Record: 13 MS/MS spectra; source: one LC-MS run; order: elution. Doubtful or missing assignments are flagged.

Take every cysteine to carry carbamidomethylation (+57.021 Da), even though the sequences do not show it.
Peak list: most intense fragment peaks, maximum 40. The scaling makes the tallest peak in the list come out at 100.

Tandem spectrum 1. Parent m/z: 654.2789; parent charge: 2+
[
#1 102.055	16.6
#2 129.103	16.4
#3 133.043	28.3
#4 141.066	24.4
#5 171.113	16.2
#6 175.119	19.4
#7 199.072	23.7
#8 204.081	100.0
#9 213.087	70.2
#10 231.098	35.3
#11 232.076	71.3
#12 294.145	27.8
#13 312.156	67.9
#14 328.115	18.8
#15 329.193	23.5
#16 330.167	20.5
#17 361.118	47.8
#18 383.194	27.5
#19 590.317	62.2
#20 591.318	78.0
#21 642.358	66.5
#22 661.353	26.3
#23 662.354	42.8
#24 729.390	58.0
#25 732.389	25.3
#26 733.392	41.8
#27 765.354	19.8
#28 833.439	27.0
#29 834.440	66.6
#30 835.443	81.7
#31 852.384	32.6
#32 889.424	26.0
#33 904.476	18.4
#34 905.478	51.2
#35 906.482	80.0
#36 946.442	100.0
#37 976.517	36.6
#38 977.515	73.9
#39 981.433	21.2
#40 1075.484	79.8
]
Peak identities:
175.12: y1
642.36: y5
729.39: y6
889.42: y7
946.44: y8
1075.48: y9
232.08: b2
361.12: b3
133.04: a1
204.08: a2
102.06: imm(E)
Peptide matches:
1. CAEGCSPELQR picked at isotope +1 (almost certain, 99%)
Theoretical neutral mass: 1305.5442 Da

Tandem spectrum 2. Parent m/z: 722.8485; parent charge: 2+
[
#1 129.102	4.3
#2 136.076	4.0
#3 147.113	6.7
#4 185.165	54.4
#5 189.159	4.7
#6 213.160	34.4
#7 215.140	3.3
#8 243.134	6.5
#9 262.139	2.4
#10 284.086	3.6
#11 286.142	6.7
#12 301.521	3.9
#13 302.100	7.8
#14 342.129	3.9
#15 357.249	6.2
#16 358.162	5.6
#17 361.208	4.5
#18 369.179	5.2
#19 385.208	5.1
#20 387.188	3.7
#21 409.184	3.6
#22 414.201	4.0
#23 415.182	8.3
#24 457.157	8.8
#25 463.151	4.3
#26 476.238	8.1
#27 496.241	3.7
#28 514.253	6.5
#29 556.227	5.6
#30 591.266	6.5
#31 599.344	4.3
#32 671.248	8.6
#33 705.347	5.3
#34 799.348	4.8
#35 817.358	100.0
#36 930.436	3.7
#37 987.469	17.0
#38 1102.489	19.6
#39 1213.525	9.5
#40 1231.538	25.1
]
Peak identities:
147.11: y1
262.14: y2
361.21: y3
476.24: y4
591.27: y5
817.36: y7
409.18: y7++
930.44: y8
987.47: y9
1102.49: y10
1231.54: y11
213.16: b2
514.25: b5
129.10: y1-H2O
799.35: y7-H2O
1213.53: y11-H2O
496.24: b5-H2O
185.17: a2
215.14: int(LE-CO)
243.13: int(LE)
284.09: int(EDG-H2O)
286.14: int(DGL)
302.10: int(EDG)
342.13: int(PED)
358.16: int(LED)
415.18: int(LEDG)
457.16: int(PEDD)
556.23: int(PEDDV)
671.25: int(PEDDVD)
Peptide matches:
1. VLEDGLPEDDVDK picked at isotope +1 (almost certain, 99%)
Theoretical neutral mass: 1442.6777 Da

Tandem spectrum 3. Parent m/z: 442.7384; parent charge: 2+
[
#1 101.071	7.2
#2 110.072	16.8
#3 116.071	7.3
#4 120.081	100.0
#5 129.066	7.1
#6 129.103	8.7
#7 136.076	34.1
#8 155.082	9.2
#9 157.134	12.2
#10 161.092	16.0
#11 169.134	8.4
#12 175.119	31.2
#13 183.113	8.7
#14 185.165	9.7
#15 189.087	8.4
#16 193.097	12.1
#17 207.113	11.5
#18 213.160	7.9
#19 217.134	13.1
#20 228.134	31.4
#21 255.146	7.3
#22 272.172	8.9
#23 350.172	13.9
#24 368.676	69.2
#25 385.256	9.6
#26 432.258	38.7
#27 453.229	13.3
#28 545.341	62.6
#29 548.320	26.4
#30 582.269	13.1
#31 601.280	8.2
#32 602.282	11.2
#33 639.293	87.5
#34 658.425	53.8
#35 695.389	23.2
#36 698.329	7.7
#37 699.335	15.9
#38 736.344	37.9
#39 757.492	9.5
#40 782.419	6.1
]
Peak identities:
175.12: y1
272.17: y2
385.26: y3
548.32: y4
695.39: y5
782.42: y6
189.09: b2
255.15: y2-NH3
161.09: a2
120.08: imm(F)
136.08: imm(Y)
Peptide matches:
1. TSFYLPR picked at isotope +1 (about even, 50%)
2. TSFYIPR picked at isotope +1 (about even, 50%)

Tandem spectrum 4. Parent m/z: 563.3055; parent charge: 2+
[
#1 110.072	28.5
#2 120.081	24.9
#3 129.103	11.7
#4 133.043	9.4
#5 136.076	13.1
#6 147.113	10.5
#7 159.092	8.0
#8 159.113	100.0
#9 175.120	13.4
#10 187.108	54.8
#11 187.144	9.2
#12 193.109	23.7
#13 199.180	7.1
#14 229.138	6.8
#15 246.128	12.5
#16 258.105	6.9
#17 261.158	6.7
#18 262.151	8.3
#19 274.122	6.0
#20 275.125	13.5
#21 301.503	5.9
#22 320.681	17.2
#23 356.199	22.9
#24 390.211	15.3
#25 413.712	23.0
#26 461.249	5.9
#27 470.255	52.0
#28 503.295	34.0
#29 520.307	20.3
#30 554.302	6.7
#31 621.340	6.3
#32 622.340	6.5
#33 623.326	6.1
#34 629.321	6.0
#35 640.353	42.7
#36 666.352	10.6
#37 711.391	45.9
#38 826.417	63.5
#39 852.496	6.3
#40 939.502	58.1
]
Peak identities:
175.12: y1
262.15: y2
390.21: y3
503.30: y4
640.35: y5
320.68: y5++
711.39: y6
356.20: y6++
826.42: y7
413.71: y7++
939.50: y8
470.26: y8++
187.11: b2
622.34: y5-H2O
461.25: y8-H2O++
159.11: a2
554.30: prec-H2O++
110.07: imm(H)
Peptide matches:
1. SVLDAHLQSR (almost certain, 99%)
Theoretical neutral mass: 1124.5938 Da

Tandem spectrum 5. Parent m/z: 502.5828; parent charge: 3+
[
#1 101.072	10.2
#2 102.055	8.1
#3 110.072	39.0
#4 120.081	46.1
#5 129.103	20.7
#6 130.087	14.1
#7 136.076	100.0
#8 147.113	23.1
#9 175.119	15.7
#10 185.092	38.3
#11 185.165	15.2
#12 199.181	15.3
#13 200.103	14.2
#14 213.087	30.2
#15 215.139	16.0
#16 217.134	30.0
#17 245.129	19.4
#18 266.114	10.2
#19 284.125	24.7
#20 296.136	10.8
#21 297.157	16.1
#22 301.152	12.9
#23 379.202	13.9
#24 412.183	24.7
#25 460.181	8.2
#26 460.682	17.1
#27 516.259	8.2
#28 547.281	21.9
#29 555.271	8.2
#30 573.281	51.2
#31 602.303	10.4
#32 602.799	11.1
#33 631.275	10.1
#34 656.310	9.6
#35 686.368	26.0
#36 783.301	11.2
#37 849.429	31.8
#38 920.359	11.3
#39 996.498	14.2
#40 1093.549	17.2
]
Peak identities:
147.11: y1
379.20: y3
516.26: y4
573.28: y5
686.37: y6
849.43: y7
996.50: y8
1093.55: y9
547.28: y9++
213.09: b2
284.13: b3
412.18: b4
656.31: b6
129.10: y1-H2O
130.09: y1-NH3
555.27: y5-H2O
602.30: y10-H2O++
602.80: y10-NH3++
266.11: b3-H2O
185.09: a2
200.10: int(AQ)
217.13: int(PF-CO)
245.13: int(PF)
296.14: int(GHT)
297.16: int(PAQ)
101.07: imm(Q)
110.07: imm(H)
120.08: imm(F)
136.08: imm(Y)
Peptide matches:
1. DPAQPFYIGHTMK picked at isotope +1 (almost certain, 99%)
Theoretical neutral mass: 1503.7180 Da

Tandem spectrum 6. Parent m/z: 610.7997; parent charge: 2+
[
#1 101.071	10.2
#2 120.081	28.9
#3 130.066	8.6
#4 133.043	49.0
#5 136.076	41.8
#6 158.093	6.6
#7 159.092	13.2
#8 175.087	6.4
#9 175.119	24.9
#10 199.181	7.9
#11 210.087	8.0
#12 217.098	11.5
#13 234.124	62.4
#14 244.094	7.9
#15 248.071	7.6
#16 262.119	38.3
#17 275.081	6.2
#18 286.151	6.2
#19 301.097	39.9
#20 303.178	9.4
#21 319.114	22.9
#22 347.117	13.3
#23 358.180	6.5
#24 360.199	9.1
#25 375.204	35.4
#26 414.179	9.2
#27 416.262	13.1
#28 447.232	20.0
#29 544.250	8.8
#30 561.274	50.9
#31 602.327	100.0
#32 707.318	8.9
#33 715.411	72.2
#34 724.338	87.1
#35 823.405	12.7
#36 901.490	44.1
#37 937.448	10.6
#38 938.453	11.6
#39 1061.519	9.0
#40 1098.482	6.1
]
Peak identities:
175.12: y1
303.18: y2
416.26: y3
602.33: y5
715.41: y6
901.49: y7
1061.52: y8
158.09: y1-NH3
286.15: y2-NH3
301.10: b3-H2O
101.07: imm(Q)
133.04: imm(C(cam))
159.09: imm(W)
Peptide matches:
1. ASCWLGELQR picked at isotope +1 (almost certain, 99%)
Theoretical neutral mass: 1218.5815 Da

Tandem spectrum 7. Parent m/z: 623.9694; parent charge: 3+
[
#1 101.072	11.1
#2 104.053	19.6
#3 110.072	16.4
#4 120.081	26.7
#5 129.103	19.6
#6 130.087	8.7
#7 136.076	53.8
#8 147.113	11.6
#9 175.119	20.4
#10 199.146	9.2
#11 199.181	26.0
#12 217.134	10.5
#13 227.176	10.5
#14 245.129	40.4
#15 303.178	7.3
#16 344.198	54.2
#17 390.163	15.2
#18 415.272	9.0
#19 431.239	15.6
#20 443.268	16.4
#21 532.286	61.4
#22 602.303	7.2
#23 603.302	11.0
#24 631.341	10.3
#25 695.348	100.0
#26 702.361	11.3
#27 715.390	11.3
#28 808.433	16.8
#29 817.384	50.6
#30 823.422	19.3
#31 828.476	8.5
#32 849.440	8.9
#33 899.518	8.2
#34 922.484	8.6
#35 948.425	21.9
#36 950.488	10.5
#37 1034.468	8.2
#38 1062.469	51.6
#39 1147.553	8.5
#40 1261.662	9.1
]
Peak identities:
175.12: y1
303.18: y2
431.24: y3
532.29: y4
695.35: y5
808.43: y6
922.48: y7
702.36: b6
817.38: b7
948.43: b8
1062.47: b9
1034.47: a9
101.07: imm(Q)
104.05: imm(M)
136.08: imm(Y)
Peptide matches:
1. N[Deamidated]GYRPLDMNIYTQQR (highly likely, 95%)
Theoretical neutral mass: 1868.8839 Da

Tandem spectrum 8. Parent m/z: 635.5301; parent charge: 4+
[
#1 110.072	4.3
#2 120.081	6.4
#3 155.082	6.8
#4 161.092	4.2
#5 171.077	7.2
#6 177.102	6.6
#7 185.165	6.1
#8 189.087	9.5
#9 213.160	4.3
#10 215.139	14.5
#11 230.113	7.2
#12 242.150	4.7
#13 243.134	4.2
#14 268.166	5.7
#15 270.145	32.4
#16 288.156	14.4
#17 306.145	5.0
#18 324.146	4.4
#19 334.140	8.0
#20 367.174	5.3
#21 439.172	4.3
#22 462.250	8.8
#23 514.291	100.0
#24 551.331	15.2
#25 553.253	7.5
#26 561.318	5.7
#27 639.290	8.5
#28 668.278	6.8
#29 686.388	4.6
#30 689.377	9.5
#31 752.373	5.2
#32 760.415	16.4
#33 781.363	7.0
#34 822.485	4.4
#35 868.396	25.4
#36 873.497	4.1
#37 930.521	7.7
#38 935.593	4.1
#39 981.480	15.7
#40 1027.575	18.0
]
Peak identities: none made
Peptide matches: no confident match

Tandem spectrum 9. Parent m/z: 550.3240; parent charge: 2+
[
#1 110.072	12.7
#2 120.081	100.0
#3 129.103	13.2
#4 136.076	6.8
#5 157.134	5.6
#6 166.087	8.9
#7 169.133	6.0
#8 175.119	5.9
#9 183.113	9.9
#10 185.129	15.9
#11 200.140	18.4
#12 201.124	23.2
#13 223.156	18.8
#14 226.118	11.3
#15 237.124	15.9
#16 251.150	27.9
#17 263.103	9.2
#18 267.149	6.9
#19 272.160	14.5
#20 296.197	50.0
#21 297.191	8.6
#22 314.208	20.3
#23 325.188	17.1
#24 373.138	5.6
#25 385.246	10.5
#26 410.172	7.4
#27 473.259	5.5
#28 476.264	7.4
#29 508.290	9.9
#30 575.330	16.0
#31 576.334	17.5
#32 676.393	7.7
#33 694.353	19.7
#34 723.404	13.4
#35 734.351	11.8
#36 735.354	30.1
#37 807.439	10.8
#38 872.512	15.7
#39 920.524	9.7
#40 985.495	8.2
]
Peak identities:
476.26: y4
676.39: y6
872.51: y8
325.19: b3
129.10: y1-H2O
200.14: a2
297.19: a3
Peptide matches:
1. NIPVLSDLTK (more likely than not, 65%)
2. none of these (less likely, 35%)

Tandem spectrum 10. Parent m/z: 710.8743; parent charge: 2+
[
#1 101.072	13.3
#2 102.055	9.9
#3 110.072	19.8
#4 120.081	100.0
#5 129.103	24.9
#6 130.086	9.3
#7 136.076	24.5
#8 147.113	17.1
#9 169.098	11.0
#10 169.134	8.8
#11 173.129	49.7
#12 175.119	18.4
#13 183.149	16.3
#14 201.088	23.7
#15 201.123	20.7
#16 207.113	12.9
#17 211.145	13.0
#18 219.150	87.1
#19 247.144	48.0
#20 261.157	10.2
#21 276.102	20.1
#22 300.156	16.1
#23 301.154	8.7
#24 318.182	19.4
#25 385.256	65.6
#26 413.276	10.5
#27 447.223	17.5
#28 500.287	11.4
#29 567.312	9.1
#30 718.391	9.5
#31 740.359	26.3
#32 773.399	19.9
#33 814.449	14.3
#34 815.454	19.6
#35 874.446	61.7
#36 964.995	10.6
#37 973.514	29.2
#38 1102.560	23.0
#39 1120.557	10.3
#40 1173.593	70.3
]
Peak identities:
175.12: y1
385.26: y3
500.29: y4
773.40: y6
874.45: y7
973.51: y8
1102.56: y9
1173.59: y10
247.14: b2
318.18: b3
447.22: b4
219.15: a2
173.13: int(VT-CO)
183.15: int(PL-CO)
201.09: int(AE)
201.12: int(VT)
211.15: int(PL)
300.16: int(VAE)
102.06: imm(E)
120.08: imm(F)
Peptide matches:
1. FVAEVTCLDPLR picked at isotope +1 (highly likely, 90%)
Theoretical neutral mass: 1418.7228 Da

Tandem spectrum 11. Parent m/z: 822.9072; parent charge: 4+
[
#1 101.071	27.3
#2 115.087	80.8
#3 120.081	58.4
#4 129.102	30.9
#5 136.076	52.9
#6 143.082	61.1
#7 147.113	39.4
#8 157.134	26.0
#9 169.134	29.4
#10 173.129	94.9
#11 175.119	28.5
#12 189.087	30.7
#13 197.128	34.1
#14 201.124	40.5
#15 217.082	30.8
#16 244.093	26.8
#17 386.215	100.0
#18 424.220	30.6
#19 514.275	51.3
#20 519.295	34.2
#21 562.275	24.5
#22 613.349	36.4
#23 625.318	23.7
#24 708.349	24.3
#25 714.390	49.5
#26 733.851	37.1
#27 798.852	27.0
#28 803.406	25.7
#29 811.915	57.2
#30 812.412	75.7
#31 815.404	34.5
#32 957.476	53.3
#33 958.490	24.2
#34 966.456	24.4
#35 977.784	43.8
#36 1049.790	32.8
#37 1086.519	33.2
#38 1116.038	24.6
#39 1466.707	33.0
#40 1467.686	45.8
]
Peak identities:
175.12: y1
386.22: y3
514.28: y4
714.39: y6
957.48: y8
1086.52: y9
811.92: y14++
201.12: b2
173.13: a2
169.13: int(PV-CO)
197.13: int(PV)
244.09: int(EN)
424.22: int(PPTQ)
708.35: int(PVYPHN)
101.07: imm(Q)
120.08: imm(F)
136.08: imm(Y)
812.41: y14++ isotope
Peptide matches:
1. SLPVYPHNPWFQEAPPTQIENETVQPNR (highly likely, 90%)
Theoretical neutral mass: 3287.6000 Da

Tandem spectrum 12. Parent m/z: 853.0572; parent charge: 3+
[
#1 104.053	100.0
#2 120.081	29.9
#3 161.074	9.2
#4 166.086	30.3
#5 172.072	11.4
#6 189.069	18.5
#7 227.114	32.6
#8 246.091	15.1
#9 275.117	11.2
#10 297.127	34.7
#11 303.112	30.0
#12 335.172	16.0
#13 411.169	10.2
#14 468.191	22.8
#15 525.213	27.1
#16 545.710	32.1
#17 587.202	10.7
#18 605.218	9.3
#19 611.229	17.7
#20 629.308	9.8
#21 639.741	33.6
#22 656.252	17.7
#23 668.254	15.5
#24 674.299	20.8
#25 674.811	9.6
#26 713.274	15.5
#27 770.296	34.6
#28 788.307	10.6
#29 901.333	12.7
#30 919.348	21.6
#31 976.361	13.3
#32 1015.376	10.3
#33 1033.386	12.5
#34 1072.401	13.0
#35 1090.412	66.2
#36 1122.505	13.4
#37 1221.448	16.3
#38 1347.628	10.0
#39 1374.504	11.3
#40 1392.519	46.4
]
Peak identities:
629.31: y4
1122.51: y8
1347.63: y10
674.30: y10++
104.05: imm(M)
120.08: imm(F)
Peptide matches:
1. LSFTLDQESGMPQGCYIYQYR picked at isotope +1 (about even, 55%)
2. none of these (about even, 45%)

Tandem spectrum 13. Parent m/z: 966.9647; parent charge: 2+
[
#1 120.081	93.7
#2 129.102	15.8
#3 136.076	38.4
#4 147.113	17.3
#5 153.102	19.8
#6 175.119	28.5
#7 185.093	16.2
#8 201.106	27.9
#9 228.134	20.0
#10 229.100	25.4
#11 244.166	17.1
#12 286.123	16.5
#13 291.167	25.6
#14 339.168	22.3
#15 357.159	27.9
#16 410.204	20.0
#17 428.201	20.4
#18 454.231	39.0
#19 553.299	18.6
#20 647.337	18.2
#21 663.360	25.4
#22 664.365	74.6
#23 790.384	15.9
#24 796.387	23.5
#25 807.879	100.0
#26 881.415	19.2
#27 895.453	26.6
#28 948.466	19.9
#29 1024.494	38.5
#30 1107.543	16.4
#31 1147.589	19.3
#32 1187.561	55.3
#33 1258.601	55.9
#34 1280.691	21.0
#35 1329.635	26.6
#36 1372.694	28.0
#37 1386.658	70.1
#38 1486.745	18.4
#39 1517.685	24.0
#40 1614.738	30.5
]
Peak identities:
147.11: y1
291.17: y3
454.23: y4
553.30: y5
796.39: y7
895.45: y8
1024.49: y9
1187.56: y10
1258.60: y11
1329.64: y12
1386.66: y13
1517.69: y14
1614.74: y15
807.88: y15++
881.42: y16++
129.10: y1-H2O
153.10: b2-H2O
201.11: int(PM-CO)
228.13: int(VQ)
229.10: int(PM)
286.12: int(PMG)
357.16: int(PMGA)
120.08: imm(F)
136.08: imm(Y)
Peptide matches:
1. LGFPMGAAYEVQDVYSGK picked at isotope +1 (almost certain, 99%)
Theoretical neutral mass: 1930.9135 Da

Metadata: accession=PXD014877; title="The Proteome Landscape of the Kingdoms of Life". Conditions of this sample: organism: Gallus gallus; fraction: high-pH fraction 7. Peptides were produced with trypsin as the protease. Acquisition details: instrument Q Exactive, fragmentation HCD.